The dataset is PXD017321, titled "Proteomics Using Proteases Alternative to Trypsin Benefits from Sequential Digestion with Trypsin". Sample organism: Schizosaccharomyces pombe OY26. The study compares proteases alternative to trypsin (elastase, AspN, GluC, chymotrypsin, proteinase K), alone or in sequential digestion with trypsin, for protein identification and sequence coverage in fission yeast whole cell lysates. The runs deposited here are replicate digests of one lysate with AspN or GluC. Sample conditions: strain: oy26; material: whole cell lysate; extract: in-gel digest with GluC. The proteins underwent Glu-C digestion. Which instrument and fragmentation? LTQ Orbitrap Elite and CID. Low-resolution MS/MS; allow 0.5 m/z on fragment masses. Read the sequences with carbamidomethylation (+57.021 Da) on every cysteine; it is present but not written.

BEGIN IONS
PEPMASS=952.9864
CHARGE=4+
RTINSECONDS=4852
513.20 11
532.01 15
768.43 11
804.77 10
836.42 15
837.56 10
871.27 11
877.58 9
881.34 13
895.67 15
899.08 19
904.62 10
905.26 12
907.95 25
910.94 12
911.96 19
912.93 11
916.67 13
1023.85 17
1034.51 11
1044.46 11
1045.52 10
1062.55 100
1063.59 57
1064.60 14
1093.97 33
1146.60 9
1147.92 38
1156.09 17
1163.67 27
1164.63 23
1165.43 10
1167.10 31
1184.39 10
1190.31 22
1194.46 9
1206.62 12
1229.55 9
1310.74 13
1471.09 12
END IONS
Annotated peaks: y6 = 836.42 | y8 = 1062.55 | y8(2+) = 532.01 | y9 = 1163.67 | y10 = 1310.74 | y20(2+) = 1229.55 | y25(2+) = 1471.09 | y26(3+) = 1023.85 | y28(3+) = 1093.97 | y30(3+) = 1190.31 | b24(3+) = 916.67 | y9-NH3 = 1146.60 | b4-H2O or b9(2+) = 513.20 | y6 iso1 = 837.56 | y8 iso1 = 1063.59 | y9 iso1 = 1164.63
Likeliest peptide: QIECPLKGVTLLNSPRYNKDTAFTPEERQKFE, 0.90
Formula: C168H266N46O53S
Precursor error: -2.3 ppm
Organism: Schizosaccharomyces pombe
Observed mass: 3807.916 Da
Stretches of unproven order: Q1-I2, E3-C4, P5-L6, G8-L12, N13-A22, P25-E26, E27-E32